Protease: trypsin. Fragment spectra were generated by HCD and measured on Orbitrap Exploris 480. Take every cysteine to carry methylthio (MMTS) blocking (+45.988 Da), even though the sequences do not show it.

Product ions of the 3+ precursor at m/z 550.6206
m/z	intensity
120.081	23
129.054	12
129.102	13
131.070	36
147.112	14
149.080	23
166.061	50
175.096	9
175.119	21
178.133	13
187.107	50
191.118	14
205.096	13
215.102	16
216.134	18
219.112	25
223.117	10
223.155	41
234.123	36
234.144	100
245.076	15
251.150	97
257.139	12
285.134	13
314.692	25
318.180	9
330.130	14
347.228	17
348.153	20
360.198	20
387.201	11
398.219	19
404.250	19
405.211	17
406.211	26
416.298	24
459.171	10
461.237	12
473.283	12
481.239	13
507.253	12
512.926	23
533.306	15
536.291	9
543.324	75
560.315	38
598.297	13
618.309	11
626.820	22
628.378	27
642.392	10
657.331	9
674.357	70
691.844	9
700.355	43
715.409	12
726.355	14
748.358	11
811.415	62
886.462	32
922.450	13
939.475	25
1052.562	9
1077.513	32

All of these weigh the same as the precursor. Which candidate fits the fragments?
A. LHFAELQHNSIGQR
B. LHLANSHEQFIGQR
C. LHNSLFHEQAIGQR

Final answer: A, LHFAELQHNSIGQR.

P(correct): 99%
Annotation: 251.15 is b2, 674.36 is y6, 811.42 is y7, 700.36 is y12++, 223.16 is a2, 560.32 is y5, 406.21 is y7++, 939.48 is y8, 120.08 is immonium F, 512.93 is y13+++, 626.82 is y11++, 175.12 is y1, 360.20 is y3, 348.15 is internal FAE, 398.22 is b3, 922.45 is y8-NH3, 598.30 is b5, 473.28 is y4, 461.24 is y8-H2O++, 618.31 is y11-NH3++, 691.84 is y12-NH3++, 657.33 is y6-NH3, 1052.56 is y9